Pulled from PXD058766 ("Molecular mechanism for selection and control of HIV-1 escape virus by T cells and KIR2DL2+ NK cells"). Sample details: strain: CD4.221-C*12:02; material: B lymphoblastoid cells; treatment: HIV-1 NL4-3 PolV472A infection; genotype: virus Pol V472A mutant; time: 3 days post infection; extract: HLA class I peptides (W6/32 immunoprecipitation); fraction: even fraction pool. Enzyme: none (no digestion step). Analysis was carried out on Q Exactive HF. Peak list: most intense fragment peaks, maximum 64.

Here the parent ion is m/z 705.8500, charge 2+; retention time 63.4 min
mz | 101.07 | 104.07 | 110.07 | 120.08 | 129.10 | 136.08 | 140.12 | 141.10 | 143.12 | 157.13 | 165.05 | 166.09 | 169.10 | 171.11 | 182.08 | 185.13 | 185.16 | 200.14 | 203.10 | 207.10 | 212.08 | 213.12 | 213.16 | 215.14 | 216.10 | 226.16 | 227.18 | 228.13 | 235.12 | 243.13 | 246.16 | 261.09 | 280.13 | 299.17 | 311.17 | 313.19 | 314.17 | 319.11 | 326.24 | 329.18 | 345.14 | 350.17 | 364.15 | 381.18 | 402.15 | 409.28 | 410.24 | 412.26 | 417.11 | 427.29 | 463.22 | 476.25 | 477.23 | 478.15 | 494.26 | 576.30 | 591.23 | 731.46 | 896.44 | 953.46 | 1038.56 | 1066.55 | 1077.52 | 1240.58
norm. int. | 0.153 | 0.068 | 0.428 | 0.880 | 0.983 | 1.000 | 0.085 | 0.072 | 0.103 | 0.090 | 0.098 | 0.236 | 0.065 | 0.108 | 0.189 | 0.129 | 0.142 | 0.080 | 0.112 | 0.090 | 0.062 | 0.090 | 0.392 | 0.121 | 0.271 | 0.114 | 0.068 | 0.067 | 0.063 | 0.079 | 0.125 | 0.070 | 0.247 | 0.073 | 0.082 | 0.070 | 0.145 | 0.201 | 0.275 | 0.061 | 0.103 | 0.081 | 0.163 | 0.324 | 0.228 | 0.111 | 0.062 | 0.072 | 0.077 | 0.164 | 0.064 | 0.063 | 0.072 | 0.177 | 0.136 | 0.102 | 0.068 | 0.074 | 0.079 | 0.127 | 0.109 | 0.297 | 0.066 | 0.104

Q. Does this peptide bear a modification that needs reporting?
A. No reportable modification.

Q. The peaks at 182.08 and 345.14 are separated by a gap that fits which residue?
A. Subtraction gives 163.06, which matches the residue mass of tyrosine (Y) (163.06).

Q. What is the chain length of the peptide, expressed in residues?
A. Length: 11 residues.

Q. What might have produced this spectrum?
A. VAYFQRGMLYY - high, 98%

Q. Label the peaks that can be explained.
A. y1 +Y at 182.08, y2 +Y at 345.14, y8 at 1077.52, y9 +Y at 1240.58, b2 +VA at 171.11, b8 at 953.46, b8^2 at 477.23, b9 +L at 1066.55, a2 at 143.12, a9 at 1038.56, imm(Q) at 101.07, imm(F) at 120.08, imm(Y) at 136.08

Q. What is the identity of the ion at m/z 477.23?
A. m/z 477.23 is due to b8^2, that is, the first 8 residues (VAYFQRGM), charge 2+.

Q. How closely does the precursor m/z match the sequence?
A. With a calculated m/z of 705.8474, the error comes to +3.7 ppm.